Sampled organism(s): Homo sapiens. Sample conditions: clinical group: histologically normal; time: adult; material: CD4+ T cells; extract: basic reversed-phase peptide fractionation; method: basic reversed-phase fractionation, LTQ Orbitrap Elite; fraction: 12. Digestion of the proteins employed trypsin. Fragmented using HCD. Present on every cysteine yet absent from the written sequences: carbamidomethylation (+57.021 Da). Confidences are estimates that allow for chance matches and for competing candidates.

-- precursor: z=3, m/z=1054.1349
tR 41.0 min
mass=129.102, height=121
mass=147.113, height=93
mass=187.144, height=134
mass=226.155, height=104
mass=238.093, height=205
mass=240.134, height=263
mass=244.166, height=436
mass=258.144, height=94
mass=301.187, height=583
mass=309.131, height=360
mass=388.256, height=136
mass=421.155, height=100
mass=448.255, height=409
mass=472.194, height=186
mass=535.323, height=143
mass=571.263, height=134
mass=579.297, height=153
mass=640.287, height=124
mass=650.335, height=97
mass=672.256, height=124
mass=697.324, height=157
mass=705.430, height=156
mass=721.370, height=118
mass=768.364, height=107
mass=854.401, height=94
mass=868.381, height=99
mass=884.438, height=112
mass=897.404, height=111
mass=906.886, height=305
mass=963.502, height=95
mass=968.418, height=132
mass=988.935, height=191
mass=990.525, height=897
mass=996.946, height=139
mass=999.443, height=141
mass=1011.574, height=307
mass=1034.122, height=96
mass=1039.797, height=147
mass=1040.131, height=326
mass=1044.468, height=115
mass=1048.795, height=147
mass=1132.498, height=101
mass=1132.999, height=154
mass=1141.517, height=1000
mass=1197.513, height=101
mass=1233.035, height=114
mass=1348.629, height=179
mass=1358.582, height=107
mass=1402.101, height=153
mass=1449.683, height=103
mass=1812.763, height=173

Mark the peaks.
  147.11 y1+ +K
  244.17 y2+ +P
  301.19 y3+ +G
  448.26 y4+ +F
  579.30 y5+ +M
  650.34 y6+ +A
  721.37 y7+ +A
  884.44 y8+ +Y
  1044.47 y9+ +C
  1141.52 y10+ +P
  571.26 y10++
  1812.76 y15+
  906.89 y15++
  999.44 y17++ +GK
  1132.50 y19++ +HE
  968.42 y26+++
  258.14 b2+ +(+43.01)-TL
  697.32 b7+
  768.36 b8+ +A
  897.40 b9+ +E
  1348.63 b13+
  129.10 y1-H2O+
  226.16 y2-H2O+
  240.13 b2-H2O+
  421.16 int PYC
  672.26 int PYCNH
  1133.00 y19++ M+1

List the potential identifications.
(+43.01)-TLTSGGHAEHEGKPYCNHPCYAAMFGPK - 99%